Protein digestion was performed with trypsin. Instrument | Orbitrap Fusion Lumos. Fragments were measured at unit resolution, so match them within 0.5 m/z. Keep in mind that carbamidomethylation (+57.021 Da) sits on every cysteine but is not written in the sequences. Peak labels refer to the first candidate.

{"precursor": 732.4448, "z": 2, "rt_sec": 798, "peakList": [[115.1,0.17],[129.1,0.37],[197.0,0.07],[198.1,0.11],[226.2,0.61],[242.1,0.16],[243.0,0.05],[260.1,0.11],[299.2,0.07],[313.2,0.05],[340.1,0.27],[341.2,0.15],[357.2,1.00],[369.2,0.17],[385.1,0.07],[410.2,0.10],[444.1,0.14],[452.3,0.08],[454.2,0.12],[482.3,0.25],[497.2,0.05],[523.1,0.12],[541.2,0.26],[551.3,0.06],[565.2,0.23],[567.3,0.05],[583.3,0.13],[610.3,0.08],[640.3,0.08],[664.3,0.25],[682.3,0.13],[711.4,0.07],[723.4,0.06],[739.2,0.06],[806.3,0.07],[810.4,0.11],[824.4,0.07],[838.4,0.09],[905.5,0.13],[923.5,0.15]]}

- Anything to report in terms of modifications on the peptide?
  No, none.

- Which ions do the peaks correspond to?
  260.1 is y2; 357.2 is y3; 444.1 is y4; 541.2 is y5; 640.3 is y6; 242.1 is b2; 497.2 is b5; 610.3 is b6; 824.4 is b8; 923.5 is b9; 340.1 is y3-17; 806.3 is b8-18; 905.5 is b9-18

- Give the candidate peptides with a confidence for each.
  1. IKPTGLLTVPSPQI: very high, 99%

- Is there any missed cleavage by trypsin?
  None were missed.